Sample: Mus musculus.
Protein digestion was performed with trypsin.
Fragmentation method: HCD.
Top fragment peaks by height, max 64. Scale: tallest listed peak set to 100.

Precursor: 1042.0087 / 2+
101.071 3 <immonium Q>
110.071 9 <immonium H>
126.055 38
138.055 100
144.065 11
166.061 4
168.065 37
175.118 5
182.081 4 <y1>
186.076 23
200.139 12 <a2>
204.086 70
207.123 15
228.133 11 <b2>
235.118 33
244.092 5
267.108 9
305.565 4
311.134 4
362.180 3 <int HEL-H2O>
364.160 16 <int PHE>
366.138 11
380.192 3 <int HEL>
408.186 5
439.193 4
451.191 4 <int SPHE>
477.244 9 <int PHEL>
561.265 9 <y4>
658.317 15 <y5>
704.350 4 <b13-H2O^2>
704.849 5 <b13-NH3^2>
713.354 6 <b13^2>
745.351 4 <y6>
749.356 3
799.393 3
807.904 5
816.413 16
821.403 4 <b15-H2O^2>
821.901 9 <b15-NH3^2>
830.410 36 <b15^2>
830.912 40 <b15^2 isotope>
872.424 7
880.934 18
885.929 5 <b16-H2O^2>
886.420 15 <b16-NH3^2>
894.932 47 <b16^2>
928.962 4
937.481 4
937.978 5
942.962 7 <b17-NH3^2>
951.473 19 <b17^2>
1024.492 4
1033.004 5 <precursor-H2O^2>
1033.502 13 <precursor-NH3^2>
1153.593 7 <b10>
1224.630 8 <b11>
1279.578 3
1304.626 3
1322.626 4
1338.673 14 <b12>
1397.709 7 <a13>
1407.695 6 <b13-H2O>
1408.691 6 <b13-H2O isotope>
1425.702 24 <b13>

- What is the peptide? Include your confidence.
  NLNEQGLRDIANSPHELY
Estimated probability: 90%